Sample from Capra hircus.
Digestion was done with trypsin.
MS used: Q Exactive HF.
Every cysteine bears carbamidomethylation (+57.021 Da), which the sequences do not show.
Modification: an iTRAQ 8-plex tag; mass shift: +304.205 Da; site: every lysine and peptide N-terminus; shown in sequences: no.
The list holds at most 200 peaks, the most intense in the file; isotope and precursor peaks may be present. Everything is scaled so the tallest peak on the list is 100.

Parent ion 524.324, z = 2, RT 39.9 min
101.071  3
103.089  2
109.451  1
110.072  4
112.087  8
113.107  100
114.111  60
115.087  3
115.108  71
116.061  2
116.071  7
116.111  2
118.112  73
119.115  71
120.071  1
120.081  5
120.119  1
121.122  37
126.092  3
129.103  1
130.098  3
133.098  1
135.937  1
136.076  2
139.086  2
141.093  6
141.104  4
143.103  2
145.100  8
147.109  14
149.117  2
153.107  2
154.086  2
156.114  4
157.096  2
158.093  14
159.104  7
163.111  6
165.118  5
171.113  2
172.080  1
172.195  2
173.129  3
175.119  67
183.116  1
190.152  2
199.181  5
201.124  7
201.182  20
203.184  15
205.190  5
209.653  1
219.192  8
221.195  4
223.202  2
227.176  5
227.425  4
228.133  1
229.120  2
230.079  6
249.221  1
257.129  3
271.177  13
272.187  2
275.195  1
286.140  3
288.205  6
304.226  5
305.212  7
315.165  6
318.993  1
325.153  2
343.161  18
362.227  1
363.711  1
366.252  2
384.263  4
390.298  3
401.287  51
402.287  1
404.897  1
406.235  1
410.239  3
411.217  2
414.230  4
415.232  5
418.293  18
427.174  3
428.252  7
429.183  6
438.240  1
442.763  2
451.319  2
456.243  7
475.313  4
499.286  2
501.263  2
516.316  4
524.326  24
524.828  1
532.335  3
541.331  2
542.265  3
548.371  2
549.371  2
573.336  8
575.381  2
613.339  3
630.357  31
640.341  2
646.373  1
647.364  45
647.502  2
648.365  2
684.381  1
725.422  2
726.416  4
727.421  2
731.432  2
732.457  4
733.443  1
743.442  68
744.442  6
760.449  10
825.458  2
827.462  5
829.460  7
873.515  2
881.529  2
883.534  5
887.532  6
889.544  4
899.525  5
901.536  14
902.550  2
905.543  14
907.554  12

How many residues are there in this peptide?
Residue count: 7.

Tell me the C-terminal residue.
Arginine [R].

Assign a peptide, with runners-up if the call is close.
LGGDLLR, 99%

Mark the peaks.
| m/z | ion |
|---|---|
| 112.087 | immonium R-NH3 |
| 113.107 | tag reporter |
| 114.111 | tag reporter |
| 115.108 | tag reporter |
| 116.111 | tag reporter |
| 118.112 | tag reporter |
| 119.115 | tag reporter |
| 120.119 | tag reporter |
| 121.122 | tag reporter |
| 158.093 | y1-NH3 |
| 175.119 | y1 |
| 230.079 | int GGD |
| 271.177 | y2-NH3 |
| 286.140 | int GDL |
| 288.205 | y2 |
| 305.212 | intact tag |
| 343.161 | int GGDL |
| 384.263 | y3-NH3 |
| 390.298 | a1 |
| 401.287 | y3 |
| 402.287 | y3 isotope |
| 418.293 | b1 |
| 475.313 | b2 |
| 499.286 | y4-NH3 |
| 516.316 | y4 |
| 524.326 | precursor++ |
| 524.828 | precursor++ isotope |
| 532.335 | b3 |
| 573.336 | y5 |
| 613.339 | y6-NH3 |
| 630.357 | y6 |
| 647.364 | b4 |
| 648.365 | b4 isotope |
| 732.457 | a5 |
| 760.449 | b5 |

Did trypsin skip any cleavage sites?
None.

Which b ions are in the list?
b1, b2, b3, b4 and b5.

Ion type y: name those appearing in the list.
y1, y2, y3, y4, y5 and y6.